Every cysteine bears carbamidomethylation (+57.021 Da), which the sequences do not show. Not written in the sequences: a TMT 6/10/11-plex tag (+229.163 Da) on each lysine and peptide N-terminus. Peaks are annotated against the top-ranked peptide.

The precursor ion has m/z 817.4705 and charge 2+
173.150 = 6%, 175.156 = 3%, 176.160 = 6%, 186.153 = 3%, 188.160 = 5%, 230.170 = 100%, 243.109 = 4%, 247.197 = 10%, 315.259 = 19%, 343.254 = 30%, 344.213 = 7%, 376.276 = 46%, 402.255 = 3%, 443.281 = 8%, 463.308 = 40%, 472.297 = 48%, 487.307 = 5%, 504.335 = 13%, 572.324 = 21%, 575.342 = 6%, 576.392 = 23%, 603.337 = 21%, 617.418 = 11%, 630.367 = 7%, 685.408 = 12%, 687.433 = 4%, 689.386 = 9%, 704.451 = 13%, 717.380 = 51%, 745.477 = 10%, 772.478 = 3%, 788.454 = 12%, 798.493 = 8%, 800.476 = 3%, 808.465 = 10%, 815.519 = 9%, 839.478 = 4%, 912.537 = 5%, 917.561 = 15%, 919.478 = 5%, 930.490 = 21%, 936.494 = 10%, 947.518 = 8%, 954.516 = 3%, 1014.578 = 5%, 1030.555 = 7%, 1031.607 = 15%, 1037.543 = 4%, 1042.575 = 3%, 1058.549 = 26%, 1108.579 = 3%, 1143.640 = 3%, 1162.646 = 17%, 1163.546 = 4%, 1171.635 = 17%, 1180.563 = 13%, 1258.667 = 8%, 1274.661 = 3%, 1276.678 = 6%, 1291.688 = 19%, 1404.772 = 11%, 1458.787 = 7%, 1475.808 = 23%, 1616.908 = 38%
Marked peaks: y1 (376.28); y2 (463.31); y3 (576.39); y4 (704.45); y6 (917.56); y7 (1031.61); y8 (1162.65); y9 (1291.69); b1 (343.25); b2 (472.30); b3 (603.34); b4 (717.38); b6 (930.49); b7 (1058.55); b8 (1171.64); b9 (1258.67); y5-18 (800.48); y7-17 (1014.58); y9-17 (1274.66); a1 (315.26); a3 (575.34); a4 (689.39); a7 (1030.56); a8 (1143.64); parent-18(2+) (808.47); internal NQ (243.11); tag ion (230.17)
Proposed peptides:
1) LEMNVNQLSK - 0.99
Mods: only the fixed ones
Calculated monoisotopic mass: 1632.9275 Da
Explained intensity: 65%
Bonds covered: 8 of 9
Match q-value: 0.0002
From protein: Replication initiation control protein YabA (yabA, Q99WB7)
Order taken from the database: V5-N6

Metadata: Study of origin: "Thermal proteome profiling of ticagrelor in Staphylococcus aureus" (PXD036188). The origin of the sample is Staphylococcus aureus. The sample: tmt mix: ticagrelor doses and temperatures (2D thermal proteome profiling). Protein digestion was performed with trypsin. Instrument: Q Exactive.